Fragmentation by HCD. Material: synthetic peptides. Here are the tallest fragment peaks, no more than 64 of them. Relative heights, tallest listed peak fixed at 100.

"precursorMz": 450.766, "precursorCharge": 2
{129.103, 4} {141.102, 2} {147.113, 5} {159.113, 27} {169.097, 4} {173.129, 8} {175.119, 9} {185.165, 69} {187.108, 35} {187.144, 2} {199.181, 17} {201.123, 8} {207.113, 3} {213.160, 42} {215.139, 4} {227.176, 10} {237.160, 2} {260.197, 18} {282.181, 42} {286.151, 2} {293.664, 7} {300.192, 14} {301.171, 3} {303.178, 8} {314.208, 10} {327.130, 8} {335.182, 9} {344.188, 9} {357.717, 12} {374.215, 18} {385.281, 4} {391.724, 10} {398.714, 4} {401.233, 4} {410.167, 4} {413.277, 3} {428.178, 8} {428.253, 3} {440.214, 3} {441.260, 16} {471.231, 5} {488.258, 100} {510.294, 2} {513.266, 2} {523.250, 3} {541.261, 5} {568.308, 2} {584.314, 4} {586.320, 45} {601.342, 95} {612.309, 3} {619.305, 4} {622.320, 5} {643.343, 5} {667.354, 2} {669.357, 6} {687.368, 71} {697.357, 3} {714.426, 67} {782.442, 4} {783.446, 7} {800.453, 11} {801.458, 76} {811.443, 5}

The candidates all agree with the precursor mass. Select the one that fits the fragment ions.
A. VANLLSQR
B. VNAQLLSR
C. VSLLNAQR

C: VSLLNAQR.

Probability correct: 0.99
Peak identities: 159.113 a_2; 169.097 b_2-H2O; 173.129 int(SL-CO); 175.119 y_1; 187.108 b_2; 199.181 int(LL-CO); 201.123 int(SL); 227.176 int(LL); 282.181 b_3-H2O; 286.151 y_2-NH3; 300.192 b_3; 303.178 y_2; 314.208 int(SLL); 357.717 y_6++; 374.215 y_3; 385.281 a_4; 401.233 y_7++; 413.277 b_4; 428.253 int(SLLN); 471.231 y_4-NH3; 488.258 y_4; 510.294 b_5-NH3; 584.314 y_5-NH3; 601.342 y_5; 714.426 y_6; 783.446 y_7-H2O; 801.458 y_7